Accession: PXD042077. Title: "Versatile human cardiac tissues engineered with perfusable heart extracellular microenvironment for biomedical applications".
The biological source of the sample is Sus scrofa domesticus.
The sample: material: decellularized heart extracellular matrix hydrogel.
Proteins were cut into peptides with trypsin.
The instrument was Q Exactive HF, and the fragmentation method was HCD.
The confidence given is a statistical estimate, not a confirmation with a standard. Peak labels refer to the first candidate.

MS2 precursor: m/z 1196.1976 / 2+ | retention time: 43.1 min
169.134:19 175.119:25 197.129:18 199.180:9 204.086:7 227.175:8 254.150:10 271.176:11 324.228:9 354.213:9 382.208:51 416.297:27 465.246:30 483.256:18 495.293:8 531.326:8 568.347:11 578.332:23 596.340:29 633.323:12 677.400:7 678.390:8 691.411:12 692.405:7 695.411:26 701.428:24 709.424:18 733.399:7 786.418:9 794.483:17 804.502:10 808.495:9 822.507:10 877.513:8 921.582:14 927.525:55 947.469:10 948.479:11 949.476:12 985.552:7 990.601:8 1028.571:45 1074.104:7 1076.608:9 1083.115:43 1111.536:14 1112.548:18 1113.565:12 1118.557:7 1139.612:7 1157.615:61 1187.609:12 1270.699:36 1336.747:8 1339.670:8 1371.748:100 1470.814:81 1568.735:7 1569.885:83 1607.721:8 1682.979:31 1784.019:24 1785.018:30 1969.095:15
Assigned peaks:
y1: 175.12
y3: 416.30
y4: 531.33
y6: 701.43
y8: 927.53
y9: 1028.57
y10: 1157.62
y11: 1270.70
y12: 1371.75
y13: 1470.81
y14: 1569.89
y15: 1682.98
y16: 1784.02
y18: 1969.10
y20 2+: 1083.12
b2: 227.18
b3: 324.23
b7: 709.42
b8: 822.51
b9: 921.58
y10-H2O: 1139.61
y20-H2O 2+: 1074.10
b7-H2O: 691.41
b8-H2O: 804.50
a2: 199.18
PV-CO internal: 169.13
PV internal: 197.13
PVG internal: 254.15
PVGQ internal: 382.21
PVGQT internal: 483.26
PVGQTI internal: 596.34
y16 13C: 1785.02
Assignment: LLPVGQTIVVTIETPEGIDIKR
Match confidence: 0.99
Modified residues: none
Elemental formula: C108H187N27O33
Precursor error: +0.9 ppm
Observed mass: 2390.381 Da
Residues whose order the peaks leave open: G5-Q6, P15-E16, G17-I18, I20-K21